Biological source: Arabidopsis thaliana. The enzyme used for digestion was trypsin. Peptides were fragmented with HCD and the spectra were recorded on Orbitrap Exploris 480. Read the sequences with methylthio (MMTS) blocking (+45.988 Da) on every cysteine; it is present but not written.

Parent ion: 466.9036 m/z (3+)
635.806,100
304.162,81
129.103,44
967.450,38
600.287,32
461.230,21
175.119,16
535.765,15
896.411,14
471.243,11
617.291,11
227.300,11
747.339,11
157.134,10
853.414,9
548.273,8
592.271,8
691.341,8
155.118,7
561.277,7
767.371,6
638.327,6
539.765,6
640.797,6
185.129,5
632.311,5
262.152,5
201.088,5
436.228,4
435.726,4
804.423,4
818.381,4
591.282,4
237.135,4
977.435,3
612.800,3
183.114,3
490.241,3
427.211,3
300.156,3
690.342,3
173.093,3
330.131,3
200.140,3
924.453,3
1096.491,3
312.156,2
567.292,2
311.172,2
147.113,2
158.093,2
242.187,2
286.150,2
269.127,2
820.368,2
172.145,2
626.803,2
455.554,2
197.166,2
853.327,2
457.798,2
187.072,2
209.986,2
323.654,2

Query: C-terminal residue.
Arginine, written R.

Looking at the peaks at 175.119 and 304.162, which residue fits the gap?
It works out to 129.043, which fits glutamate (E) (residue mass 129.043).

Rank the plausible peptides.
KAEEAPRPTDER
Probability correct: 99%

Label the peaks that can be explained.
175.119 y1
304.162 y2
617.291 y5
435.726 y7^2+
471.243 y8^2+
535.765 y9^2+
600.287 y10^2+
635.806 y11^2+
200.140 b2
548.273 b10^2+
612.800 b11^2+
158.093 y1-NH3
286.150 y2-H2O
853.414 y7-NH3
427.211 y7-NH3^2+
924.453 y8-NH3
591.282 y10-H2O^2+
626.803 y11-H2O^2+
183.114 b2-NH3
311.172 b3-H2O
312.156 b3-NH3
539.765 b10-NH3^2+
172.145 a2
461.230 prec-NH3^3+
173.093 internal AE-CO
201.088 internal AE
330.131 internal AEE
567.292 internal PRPTD
436.228 y7^2+ isotope